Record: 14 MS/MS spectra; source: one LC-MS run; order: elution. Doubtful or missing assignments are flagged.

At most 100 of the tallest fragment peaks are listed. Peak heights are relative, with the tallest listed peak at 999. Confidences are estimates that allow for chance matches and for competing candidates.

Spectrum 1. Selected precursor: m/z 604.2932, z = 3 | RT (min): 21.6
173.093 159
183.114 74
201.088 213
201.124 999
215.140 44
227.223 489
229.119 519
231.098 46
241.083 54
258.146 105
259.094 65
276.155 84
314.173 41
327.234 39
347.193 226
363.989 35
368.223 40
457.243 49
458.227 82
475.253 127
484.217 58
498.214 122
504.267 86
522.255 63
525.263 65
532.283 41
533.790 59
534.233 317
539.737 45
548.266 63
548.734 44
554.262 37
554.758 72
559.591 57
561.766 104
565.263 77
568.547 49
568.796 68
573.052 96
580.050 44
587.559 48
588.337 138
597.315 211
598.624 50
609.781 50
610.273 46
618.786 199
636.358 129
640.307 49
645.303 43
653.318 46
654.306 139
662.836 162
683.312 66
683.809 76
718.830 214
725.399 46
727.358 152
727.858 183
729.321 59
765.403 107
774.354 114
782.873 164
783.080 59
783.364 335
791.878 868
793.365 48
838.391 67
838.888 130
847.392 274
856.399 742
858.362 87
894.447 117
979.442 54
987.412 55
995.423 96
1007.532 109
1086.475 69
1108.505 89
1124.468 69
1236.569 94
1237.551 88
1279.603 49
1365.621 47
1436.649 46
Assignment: VEEEEERANHLQAEK
How sure: almost certain
Elemental formula: C74H119N23O30
Protein: Myosin-9 isoform X1 (myh9b, A0AC58J082)
Residues: 927-941
Protein's organism: Danio rerio
Marked peaks:
mz,ion
173.093,int. AE-CO
201.088,int. AE
201.124,a2
229.119,b2
231.098,int. EE-CO
241.083,int. EE-H2O
258.146,y2-H2O
259.094,int. EE
276.155,y2
347.193,y3
457.243,y4-H2O
458.227,y4-NH3
475.253,y4
533.790,y9^2
588.337,y5
662.836,y11^2
725.399,y6
727.358,y12^2
727.858,y12^2 M+1
782.873,y13-H2O^2
783.364,y13-NH3^2
791.878,y13^2
847.392,y14-H2O^2
856.399,y14^2
1086.475,b9

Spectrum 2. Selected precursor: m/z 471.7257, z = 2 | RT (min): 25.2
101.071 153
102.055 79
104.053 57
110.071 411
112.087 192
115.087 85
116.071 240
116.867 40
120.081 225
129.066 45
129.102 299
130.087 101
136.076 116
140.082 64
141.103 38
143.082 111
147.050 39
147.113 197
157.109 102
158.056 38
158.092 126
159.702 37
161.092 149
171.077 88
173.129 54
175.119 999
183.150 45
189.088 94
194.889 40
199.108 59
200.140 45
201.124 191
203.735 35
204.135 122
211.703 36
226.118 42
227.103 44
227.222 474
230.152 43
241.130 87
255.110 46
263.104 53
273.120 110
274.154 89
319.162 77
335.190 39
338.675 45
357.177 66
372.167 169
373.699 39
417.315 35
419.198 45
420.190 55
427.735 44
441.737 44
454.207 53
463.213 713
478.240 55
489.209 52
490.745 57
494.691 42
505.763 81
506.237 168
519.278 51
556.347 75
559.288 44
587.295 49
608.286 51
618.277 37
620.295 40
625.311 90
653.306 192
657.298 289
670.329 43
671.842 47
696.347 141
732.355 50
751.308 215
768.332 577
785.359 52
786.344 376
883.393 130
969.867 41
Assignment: REGYFDR
How sure: highly likely
Elemental formula: C41H59N13O13
Protein: Adducin 3 (gamma) a (add3a, A0A2R8Q5P5)
Residues: 21-27
Protein's organism: Danio rerio
Marked peaks:
mz,ion
102.055,E immonium
112.087,R-NH3 immonium
120.081,F immonium
136.076,Y immonium
157.109,y1-H2O
158.092,y1-NH3
175.119,y1
263.104,int. FD
273.120,y2-NH3
420.190,y3-NH3
463.213,parent-NH3^2
478.240,a4
489.209,b4-NH3
506.237,b4
625.311,a5
653.306,b5
657.298,y5
751.308,b6-NH3
768.332,b6
786.344,y6

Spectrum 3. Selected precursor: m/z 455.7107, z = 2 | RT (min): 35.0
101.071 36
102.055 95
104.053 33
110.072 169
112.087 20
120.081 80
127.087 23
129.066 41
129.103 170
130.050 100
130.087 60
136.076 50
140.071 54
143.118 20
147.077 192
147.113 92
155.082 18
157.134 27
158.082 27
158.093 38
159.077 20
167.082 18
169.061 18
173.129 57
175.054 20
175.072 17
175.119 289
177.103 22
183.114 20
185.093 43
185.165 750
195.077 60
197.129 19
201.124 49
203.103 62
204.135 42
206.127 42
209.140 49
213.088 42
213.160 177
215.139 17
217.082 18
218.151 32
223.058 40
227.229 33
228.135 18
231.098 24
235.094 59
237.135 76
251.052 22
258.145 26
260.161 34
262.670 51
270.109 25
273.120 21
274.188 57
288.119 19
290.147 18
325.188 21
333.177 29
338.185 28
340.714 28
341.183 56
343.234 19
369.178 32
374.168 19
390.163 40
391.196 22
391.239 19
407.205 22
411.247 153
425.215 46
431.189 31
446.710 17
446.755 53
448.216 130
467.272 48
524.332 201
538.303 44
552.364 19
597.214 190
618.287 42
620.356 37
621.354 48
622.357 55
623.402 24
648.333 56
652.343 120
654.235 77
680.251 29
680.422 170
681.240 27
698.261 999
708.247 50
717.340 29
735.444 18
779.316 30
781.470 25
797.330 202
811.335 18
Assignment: IVTC[+45.9877]GTDR
How sure: highly likely
Protein: Actin-related protein 2/3 complex subunit (arpc1b, Q7T372)
Residues: 67-74
Protein's organism: Danio rerio
Marked peaks:
mz,ion
112.087,R-NH3 immonium
158.093,y1-NH3
159.077,int. GT
173.129,int. VT-CO
175.119,y1
183.114,int. VT-H2O
185.165,a2
201.124,int. VT
213.160,b2
217.082,int. TD
223.058,int. TC[+45.9877]-CO
251.052,int. TC[+45.9877]
273.120,y2-NH3
290.147,y2
374.168,y3-NH3
390.163,y7-H2O^2
391.196,y3
431.189,y4-NH3
446.710,parent-H2O^2
448.216,y4
597.214,y5
680.251,y6-H2O
681.240,y6-NH3
698.261,y6
779.316,y7-H2O
797.330,y7

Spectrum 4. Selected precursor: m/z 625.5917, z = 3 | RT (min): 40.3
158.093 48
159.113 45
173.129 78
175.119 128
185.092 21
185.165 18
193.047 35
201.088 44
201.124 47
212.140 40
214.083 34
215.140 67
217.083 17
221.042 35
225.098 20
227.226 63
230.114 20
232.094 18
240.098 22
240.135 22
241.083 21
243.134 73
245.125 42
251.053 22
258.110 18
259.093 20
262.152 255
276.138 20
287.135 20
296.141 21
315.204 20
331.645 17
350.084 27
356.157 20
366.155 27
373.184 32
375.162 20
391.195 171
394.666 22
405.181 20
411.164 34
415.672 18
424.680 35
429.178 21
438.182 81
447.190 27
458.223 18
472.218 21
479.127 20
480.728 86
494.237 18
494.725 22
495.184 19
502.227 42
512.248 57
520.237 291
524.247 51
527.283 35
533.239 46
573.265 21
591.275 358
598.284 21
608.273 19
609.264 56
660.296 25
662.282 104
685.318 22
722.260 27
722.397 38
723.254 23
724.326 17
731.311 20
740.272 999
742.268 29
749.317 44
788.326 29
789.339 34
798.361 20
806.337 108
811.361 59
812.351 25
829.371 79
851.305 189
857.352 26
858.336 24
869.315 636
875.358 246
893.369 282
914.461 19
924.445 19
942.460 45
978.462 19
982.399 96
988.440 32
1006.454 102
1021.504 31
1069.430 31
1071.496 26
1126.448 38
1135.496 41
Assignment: KM[+15.9949]EQESGSLEC[+45.9877]AEESR
How sure: highly likely
Protein: Myosin-9 isoform X1 (myh9b, A0AC58J082)
Residues: 1375-1390
Protein's organism: Danio rerio
Marked peaks:
mz,ion
158.093,y1-NH3
173.129,int. SL-CO
175.119,y1
193.047,int. C[+45.9877]A-CO
201.088,int. AE
201.124,int. SL
212.140,b2-CH4SO
214.083,int. SGS-H2O
215.140,int. LE-CO
217.083,int. ES
221.042,int. C[+45.9877]A
230.114,int. EQ-CO
232.094,int. SGS
240.098,int. EQ-H2O
241.083,int. EE-H2O
243.134,int. LE
245.125,y2-NH3
258.110,int. EQ
259.093,int. EE
262.152,y2
276.138,b2
287.135,y5-H2O^2
296.141,y5^2
331.645,b5^2
350.084,int. EC[+45.9877]A
366.155,b6-H2O^2
373.184,y3-H2O
375.162,b6^2
391.195,y3
394.666,b7-H2O^2
405.181,b3
438.182,b8-H2O^2
447.190,b8^2
479.127,int. EC[+45.9877]AE
494.725,b9-H2O^2
502.227,y4-H2O
520.237,y4
533.239,b4
573.265,y5-H2O
591.275,y5
598.284,b5-CH4SO
662.282,b5
685.318,b6-CH4SO
722.260,y6-H2O
731.311,b6-H2O
740.272,y6
749.317,b6
788.326,b7-H2O
806.337,b7
829.371,b8-CH4SO
851.305,y7-H2O
869.315,y7
875.358,b8-H2O
893.369,b8
942.460,b9-CH4SO
978.462,a9
982.399,y8
988.440,b9-H2O
1006.454,b9
1069.430,y9
1071.496,b10-CH4SO
1126.448,y10
1135.496,b10

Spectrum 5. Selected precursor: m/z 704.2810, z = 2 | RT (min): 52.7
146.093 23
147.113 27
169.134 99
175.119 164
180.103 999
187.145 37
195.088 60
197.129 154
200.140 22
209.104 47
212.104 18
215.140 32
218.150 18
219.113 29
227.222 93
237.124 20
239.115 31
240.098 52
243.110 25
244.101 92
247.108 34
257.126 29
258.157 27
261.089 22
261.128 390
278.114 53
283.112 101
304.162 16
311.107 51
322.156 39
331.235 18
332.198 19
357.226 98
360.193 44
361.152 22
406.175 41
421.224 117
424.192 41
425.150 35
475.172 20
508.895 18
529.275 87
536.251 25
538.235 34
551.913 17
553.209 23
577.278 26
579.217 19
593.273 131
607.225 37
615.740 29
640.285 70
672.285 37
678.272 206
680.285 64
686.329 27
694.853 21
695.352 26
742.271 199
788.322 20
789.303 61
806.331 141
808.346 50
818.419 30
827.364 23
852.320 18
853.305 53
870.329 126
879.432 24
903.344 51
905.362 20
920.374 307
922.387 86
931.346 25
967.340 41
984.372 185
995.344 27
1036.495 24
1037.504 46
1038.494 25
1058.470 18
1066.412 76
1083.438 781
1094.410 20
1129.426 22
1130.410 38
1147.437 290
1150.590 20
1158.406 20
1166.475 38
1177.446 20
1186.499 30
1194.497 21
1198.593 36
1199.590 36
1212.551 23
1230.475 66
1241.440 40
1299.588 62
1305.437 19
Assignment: IM[+15.9949]YNQC[+45.9877]GDVM[+15.9949]R
How sure: highly likely
Protein: Myosin light polypeptide 6 isoform X1 (myl6, F1QWU4)
Residues: 27-37
Protein's organism: Danio rerio
Marked peaks:
mz,ion
175.119,y1
197.129,b2-CH4SO
258.157,y2-CH4SO
261.128,b2
322.156,y2
357.226,y3-CH4SO
360.193,b3-CH4SO
406.175,int. YNQ
421.224,y3
424.192,b3
425.150,int. M[+15.9949]YN
529.275,y5-CH4SO
536.251,y4
538.235,b4
553.209,int. M[+15.9949]YNQ
593.273,y5
672.285,parent-CH4SO^2
678.272,y6-CH4SO
742.271,y6
806.331,y7-CH4SO
852.320,y7-H2O
853.305,y7-NH3
870.329,y7
920.374,y8-CH4SO
967.340,y8-NH3
984.372,y8
1083.438,y9-CH4SO
1129.426,y9-H2O
1130.410,y9-NH3
1147.437,y9
1230.475,y10-CH4SO

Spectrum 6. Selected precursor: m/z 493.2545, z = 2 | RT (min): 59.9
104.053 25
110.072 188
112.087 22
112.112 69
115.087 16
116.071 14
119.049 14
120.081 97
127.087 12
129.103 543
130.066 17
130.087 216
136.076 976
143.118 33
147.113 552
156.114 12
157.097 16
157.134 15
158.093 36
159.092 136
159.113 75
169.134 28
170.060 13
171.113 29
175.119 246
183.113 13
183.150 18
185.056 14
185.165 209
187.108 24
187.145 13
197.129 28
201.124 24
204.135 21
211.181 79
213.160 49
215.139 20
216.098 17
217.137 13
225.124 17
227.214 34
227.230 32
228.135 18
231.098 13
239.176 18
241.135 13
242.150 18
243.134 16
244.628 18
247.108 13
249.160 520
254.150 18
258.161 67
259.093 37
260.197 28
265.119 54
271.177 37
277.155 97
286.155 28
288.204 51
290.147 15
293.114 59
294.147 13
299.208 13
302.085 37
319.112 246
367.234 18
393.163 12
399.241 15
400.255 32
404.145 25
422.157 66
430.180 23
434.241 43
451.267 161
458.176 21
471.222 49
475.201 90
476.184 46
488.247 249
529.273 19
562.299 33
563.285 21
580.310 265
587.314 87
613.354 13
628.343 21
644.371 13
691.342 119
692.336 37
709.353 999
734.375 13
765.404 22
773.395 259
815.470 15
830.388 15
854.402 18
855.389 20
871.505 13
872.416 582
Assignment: LYEEYLR
How sure: almost certain
Elemental formula: C46H68N10O14
Marked peaks:
mz,ion
112.087,R-NH3 immonium
136.076,Y immonium
158.093,y1-NH3
175.119,y1
231.098,int. EE-CO
249.160,a2
259.093,int. EE
265.119,int. YE-CO
271.177,y2-NH3
277.155,b2
288.204,y2
293.114,int. YE
404.145,int. YEE-H2O
422.157,int. YEE
434.241,y3-NH3
451.267,y3
562.299,y4-H2O
563.285,y4-NH3
580.310,y4
691.342,y5-H2O
709.353,y5
854.402,y6-H2O
855.389,y6-NH3
872.416,y6

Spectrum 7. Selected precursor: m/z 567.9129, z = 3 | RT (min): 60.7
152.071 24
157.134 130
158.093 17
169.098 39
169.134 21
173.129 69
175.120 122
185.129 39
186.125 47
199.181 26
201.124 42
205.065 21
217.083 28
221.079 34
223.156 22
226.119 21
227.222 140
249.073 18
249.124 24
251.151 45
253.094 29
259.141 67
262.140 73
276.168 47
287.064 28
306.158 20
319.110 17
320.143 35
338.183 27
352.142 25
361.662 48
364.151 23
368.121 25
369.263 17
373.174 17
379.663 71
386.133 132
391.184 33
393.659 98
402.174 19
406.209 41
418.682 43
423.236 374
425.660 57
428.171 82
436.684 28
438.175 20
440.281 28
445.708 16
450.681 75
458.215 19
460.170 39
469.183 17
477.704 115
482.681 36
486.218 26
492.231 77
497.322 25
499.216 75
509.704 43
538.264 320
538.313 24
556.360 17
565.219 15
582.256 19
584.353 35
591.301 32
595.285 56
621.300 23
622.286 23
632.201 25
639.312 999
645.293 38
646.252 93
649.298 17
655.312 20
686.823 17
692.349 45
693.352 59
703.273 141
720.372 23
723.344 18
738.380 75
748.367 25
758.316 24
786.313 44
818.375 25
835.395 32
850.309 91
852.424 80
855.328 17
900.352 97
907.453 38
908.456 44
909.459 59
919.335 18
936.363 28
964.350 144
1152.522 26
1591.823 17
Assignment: VC[+45.9877]HLM[+15.9949]GM[+15.9949]NVTDFTR
How sure: highly likely
Protein: Myosin-9 isoform X1 (myh9b, A0AC58J082)
Residues: 379-392
Protein's organism: Danio rerio
Marked peaks:
mz,ion
158.093,y1-NH3
173.129,int. VT-CO
175.120,y1
201.124,int. VT
205.065,int. M[+15.9949]G
217.083,int. TD
221.079,a2
223.156,int. HL-CO
249.073,b2
249.124,int. FT
251.151,int. HL
259.141,y2-NH3
276.168,y2
287.064,int. C[+45.9877]H
319.110,int. GM[+15.9949]N
352.142,b6^2
364.151,int. TDF
368.121,b3-H2O
386.133,b3
406.209,y3-NH3
423.236,y3
425.660,b7^2
482.681,b8^2
499.216,b4
538.264,y4
582.256,b5-CH4SO
621.300,y5-H2O
622.286,y5-NH3
639.312,y5
646.252,b5
703.273,b6
720.372,y6-H2O
738.380,y6
786.313,b7-CH4SO
835.395,y7-NH3
850.309,b7
852.424,y7
900.352,b8-CH4SO
936.363,a8
964.350,b8

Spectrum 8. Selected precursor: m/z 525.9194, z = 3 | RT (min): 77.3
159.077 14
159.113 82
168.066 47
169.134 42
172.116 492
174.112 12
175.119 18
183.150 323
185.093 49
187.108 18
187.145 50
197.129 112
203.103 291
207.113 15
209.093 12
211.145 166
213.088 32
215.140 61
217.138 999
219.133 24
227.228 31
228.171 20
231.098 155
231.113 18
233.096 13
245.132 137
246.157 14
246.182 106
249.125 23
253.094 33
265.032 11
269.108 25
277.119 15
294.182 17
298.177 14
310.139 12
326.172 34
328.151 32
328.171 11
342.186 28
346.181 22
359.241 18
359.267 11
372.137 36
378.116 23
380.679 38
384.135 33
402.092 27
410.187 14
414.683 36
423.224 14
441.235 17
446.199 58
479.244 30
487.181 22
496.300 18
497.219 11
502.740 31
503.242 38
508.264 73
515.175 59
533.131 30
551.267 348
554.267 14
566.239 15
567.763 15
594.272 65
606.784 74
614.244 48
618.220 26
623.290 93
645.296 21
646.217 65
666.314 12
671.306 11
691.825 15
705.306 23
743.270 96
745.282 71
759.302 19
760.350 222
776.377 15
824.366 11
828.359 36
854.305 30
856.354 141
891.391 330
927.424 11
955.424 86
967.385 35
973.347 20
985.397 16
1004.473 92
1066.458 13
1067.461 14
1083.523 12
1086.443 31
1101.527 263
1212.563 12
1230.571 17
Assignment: MLTEPIMHDC[+45.9877]IVK
How sure: highly likely
Protein: Eukaryotic translation initiation factor 4 gamma 1a isoform X1 (eif4g1a, A0A8M3B020)
Residues: 933-945
Protein's organism: Danio rerio
Marked peaks:
mz,ion
183.150,int. PI-CO
187.145,int. LT-CO
197.129,int. LT-H2O
203.103,int. TE-CO
211.145,int. PI
213.088,int. TE-H2O
215.140,int. LT
217.138,a2
228.171,y2-H2O
231.098,int. TE
245.132,b2
246.182,y2
253.094,int. HD
265.032,int. DC[+45.9877]
269.108,int. MH
310.139,int. TEP-H2O
328.151,int. TEP
328.171,b3-H2O
342.186,int. PIM
346.181,b3
359.267,y3
378.116,int. DC[+45.9877]I
380.679,y6^2
384.135,int. MHD
402.092,int. HDC[+45.9877]
441.235,int. LTEP
446.199,y7^2
479.244,int. PIMH
497.219,int. IMHD
502.740,y8^2
503.242,y8^2 M+1
508.264,y4
515.175,int. HDC[+45.9877]I
533.131,int. MHDC[+45.9877]
551.267,y9^2
554.267,b5-H2O
594.272,int. PIMHD
606.784,y10-H2O^2
623.290,y5
666.314,y11^2
743.270,int. PIMHDC[+45.9877]
760.350,y6
891.391,y7
1004.473,y8
1083.523,y9-H2O
1101.527,y9
1212.563,y10-H2O
1230.571,y10

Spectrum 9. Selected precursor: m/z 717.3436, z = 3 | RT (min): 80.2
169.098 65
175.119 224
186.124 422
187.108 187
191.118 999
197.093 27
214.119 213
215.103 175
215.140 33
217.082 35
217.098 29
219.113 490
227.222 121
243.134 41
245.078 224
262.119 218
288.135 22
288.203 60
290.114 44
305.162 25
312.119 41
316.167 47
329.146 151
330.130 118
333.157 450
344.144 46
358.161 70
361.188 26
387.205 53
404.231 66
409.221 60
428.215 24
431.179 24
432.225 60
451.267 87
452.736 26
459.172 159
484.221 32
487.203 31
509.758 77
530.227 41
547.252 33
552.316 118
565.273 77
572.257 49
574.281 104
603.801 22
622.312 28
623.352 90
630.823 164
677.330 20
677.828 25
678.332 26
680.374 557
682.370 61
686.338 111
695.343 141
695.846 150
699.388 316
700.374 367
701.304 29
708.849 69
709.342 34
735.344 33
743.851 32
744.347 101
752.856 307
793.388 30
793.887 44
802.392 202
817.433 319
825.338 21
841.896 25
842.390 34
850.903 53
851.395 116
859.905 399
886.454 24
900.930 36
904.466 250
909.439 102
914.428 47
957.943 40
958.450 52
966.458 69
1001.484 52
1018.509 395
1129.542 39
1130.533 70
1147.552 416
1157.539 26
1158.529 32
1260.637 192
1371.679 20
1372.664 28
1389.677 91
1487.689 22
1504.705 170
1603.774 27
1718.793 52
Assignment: no peptide assigned

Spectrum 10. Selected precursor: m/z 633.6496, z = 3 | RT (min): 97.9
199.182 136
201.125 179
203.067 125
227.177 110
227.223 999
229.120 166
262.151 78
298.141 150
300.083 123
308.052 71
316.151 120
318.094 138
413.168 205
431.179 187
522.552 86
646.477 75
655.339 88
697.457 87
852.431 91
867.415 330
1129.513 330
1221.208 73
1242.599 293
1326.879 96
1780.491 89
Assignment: IDDSLIIDFPDHANWK
How sure: highly likely
Elemental formula: C87H127N21O27
Protein: FinTRIM family, member 97 (ftr78, Q5RIK1)
Residues: 617-632
Protein's organism: Danio rerio
Marked peaks:
mz,ion
199.182,int. LI-CO
201.125,a2
203.067,int. DS
227.177,int. LI
229.120,b2
300.083,int. DDS-H2O
316.151,a3
318.094,int. DDS
413.168,b4-H2O
431.179,b4
655.339,y5
867.415,y7
1129.513,y9
1242.599,y10

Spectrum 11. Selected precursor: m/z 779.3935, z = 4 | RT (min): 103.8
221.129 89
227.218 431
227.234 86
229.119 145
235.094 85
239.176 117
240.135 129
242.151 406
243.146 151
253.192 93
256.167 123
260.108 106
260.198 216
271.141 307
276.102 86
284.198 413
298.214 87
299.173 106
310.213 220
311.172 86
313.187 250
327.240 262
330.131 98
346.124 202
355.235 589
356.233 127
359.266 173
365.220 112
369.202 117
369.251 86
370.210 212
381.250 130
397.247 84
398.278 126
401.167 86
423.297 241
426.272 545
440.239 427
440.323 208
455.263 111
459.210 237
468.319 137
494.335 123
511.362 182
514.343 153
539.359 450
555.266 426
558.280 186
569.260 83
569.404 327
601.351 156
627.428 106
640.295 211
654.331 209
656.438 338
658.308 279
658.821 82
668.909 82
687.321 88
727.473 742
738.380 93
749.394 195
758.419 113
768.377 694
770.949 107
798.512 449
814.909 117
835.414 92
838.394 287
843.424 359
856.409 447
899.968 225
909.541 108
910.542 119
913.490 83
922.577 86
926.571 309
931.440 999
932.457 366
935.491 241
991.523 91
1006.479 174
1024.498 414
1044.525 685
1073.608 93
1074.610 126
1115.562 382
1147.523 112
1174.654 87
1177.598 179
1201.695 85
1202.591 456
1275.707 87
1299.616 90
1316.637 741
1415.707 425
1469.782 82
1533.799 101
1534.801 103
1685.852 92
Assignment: EKAEEAPTPAPVC[+45.9877]LVEETTM[+15.9949]QAASPIVLK
How sure: highly likely
Protein: Eukaryotic translation initiation factor 4 gamma 1a isoform X1 (eif4g1a, A0A8M3B020)
Residues: 525-553
Protein's organism: Danio rerio
Marked peaks:
mz,ion
240.135,b2-H2O
260.198,y2
271.141,int. QAA
310.213,int. PIV
311.172,b3-H2O
330.131,int. AEE
346.124,int. PVC[+45.9877]
355.235,y7-H2O^2
359.266,y3
365.220,int. PAPV
397.247,int. SPIV
401.167,int. AEEA
423.297,int. PIVL
459.210,int. PVC[+45.9877]L
558.280,int. PVC[+45.9877]LV
569.260,b5-H2O
569.404,y5
640.295,b6-H2O
656.438,y6
658.308,b6
687.321,int. PVC[+45.9877]LVE
727.473,y7
798.512,y8
838.394,b8-H2O
856.409,b8
909.541,y9-NH3
910.542,y9-NH3 M+1
926.571,y9
1024.498,b10
1073.608,y10
1174.654,y11
1275.707,y12
1533.799,y14
1534.801,y14 M+1

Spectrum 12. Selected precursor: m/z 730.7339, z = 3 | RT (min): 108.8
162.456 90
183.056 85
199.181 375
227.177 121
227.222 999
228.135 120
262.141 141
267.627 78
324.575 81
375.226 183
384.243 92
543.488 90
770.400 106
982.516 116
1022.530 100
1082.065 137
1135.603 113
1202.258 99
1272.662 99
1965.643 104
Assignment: ILGGLLSTYHLTGDNLFLDK
How sure: highly likely
Elemental formula: C101H160N24O30
Protein: alpha-1,2-Mannosidase (man1b1b, A5WWD5)
Residues: 268-287
Protein's organism: Danio rerio
Marked peaks:
mz,ion
199.181,a2
227.177,b2
228.135,int. LGG
262.141,y2
375.226,y3
982.516,y18^2
1022.530,y9
1135.603,y10
1272.662,y11

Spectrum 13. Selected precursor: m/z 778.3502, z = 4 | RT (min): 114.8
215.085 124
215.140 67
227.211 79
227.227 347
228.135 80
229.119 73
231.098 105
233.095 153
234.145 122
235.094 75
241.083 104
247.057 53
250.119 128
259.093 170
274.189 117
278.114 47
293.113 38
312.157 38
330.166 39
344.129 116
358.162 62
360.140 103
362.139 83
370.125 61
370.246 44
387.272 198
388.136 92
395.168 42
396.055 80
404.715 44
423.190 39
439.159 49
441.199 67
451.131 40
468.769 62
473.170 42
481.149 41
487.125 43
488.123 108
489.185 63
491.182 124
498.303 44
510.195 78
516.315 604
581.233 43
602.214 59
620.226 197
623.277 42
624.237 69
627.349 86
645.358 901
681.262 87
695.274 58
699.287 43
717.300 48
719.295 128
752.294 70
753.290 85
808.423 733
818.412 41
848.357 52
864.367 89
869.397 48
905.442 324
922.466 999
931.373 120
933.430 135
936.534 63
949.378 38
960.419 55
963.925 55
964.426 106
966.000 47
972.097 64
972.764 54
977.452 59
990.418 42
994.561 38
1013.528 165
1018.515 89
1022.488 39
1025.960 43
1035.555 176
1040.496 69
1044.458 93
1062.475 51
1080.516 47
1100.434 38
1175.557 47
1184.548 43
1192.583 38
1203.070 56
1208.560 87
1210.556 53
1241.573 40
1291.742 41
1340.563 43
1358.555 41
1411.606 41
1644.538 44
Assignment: MTEEEVETLLAGHEDANGC[+45.9877]INYEELVR
How sure: highly likely
Marked peaks:
mz,ion
215.085,b2-H2O
215.140,int. TL
228.135,int. IN
229.119,int. EV
231.098,int. TE
233.095,b2
241.083,int. EE-H2O
250.119,int. NY-CO
259.093,int. EE
274.189,y2
278.114,int. NY
293.113,int. YE
312.157,int. VET-H2O
330.166,int. VET
344.129,b3-H2O
358.162,int. EEV
360.140,int. TEE
362.139,b3
370.125,int. EEE-H2O
370.246,y3-NH3
387.272,y3
388.136,int. EEE
395.168,int. AGHE
404.715,y6^2
439.159,int. GHED
473.170,b4-H2O
489.185,int. TEEE
491.182,b4
498.303,y4-H2O
516.315,y4
602.214,b5-H2O
620.226,b5
627.349,y5-H2O
645.358,y5
719.295,b6
808.423,y6
869.397,b16-H2O^2
905.442,y7-NH3
922.466,y7
931.373,b8-H2O
949.378,b8
963.925,b18^2
964.426,b18^2 M+1
1018.515,y8-NH3
1035.555,y8
1044.458,b9-H2O
1062.475,b9
1175.557,b10
1184.548,y9
1241.573,y10

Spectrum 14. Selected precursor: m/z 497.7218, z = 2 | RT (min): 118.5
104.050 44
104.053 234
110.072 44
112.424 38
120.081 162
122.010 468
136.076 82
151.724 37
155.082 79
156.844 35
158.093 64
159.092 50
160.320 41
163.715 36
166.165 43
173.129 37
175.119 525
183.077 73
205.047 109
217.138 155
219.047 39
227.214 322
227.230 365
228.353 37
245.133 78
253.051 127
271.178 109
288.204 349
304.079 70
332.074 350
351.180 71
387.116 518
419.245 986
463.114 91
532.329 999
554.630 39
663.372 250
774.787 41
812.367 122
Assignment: [-17.0265]-QAC[+45.9877]MLMIR
How sure: highly likely
Protein: Myosin-9 isoform X1 (myh9b, A0AC58J082)
Residues: 741-748
Protein's organism: Danio rerio
Marked peaks:
mz,ion
104.053,M immonium
155.082,a2
158.093,y1-NH3
175.119,y1
183.077,b2
217.138,int. ML-CO
245.133,int. ML
271.178,y2-NH3
288.204,y2
304.079,a3
332.074,b3
419.245,y3
463.114,b4
532.329,y4
663.372,y5
812.367,y6

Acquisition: This sample is of Danio rerio origin. The proteins had been digested by trypsin. MS2 fragmentation method: HCD.